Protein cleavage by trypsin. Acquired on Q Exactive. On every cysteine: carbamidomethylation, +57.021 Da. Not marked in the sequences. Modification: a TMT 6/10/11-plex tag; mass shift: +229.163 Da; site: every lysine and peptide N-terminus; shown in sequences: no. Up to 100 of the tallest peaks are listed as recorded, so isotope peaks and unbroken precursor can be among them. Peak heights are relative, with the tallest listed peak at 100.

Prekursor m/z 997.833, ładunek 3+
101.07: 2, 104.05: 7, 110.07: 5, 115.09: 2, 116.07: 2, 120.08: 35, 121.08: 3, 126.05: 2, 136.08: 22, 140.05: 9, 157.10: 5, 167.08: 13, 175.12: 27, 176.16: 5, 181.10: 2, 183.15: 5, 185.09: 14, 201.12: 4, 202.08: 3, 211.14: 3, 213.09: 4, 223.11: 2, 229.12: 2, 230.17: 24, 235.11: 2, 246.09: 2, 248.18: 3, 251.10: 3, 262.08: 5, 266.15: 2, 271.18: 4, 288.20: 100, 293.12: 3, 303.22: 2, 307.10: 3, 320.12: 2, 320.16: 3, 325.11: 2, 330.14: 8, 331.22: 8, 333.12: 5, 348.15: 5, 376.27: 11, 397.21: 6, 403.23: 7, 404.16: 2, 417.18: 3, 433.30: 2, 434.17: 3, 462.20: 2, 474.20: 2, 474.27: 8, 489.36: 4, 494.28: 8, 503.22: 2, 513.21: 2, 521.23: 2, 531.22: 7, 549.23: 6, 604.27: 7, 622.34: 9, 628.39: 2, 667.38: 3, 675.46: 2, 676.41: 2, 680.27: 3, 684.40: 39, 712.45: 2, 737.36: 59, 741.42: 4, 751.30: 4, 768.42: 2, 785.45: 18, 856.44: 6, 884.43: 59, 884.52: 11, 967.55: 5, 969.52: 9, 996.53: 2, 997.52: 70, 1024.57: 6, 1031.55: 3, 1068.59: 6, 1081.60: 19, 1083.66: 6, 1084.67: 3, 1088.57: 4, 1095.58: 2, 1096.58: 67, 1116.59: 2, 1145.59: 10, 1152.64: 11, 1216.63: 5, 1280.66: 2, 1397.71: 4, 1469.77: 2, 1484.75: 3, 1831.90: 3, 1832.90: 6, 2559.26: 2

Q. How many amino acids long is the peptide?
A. It contains 26 residues.

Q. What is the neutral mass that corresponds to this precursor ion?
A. It is 2990.477 Da, since (m/z − 1.00728) × 3 gives that value.

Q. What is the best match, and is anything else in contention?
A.
  TYQDFLVPSYSGGMAGGM(ox)VTPIADIR (secure)

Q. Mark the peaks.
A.
immonium Q	101.07
immonium M	104.05
immonium F	120.08
immonium F M+1	121.08
immonium Y	136.08
PS-CO internal	157.10
PS-H2O internal	167.08
y1	175.12
PI-CO internal	183.15
PS internal	185.09
VT internal	201.12
SGG internal	202.08
PI internal	211.14
SY-CO internal	223.11
DI internal	229.12
intact tag	230.17
GGM internal	246.09
SY internal	251.10
GGM(ox) internal	262.08
y2-NH3	271.18
y2	288.20
a1	303.22
PSY-H2O internal	330.14
b1	331.22
SGGM internal	333.12
PSY internal	348.15
PIAD internal	397.21
y3	403.23
y4	474.27
b2	494.28
PSYSGG internal	549.23
b3	622.34
y6-NH3	667.38
y6	684.40
b4	737.36
y7-NH3	768.42
y7	785.45
a5	856.44
b5	884.43
y8	884.52
y9-CH4SO	967.55
y10-CH4SO	1024.57
y9	1031.55
a7	1068.59
y11-CH4SO	1081.60
y10	1088.57
b7	1096.58
y11	1145.59
y12-CH4SO	1152.64
y12	1216.63
b9	1280.66
y15-CH4SO	1397.71
y16-CH4SO	1484.75
y19-CH4SO	1831.90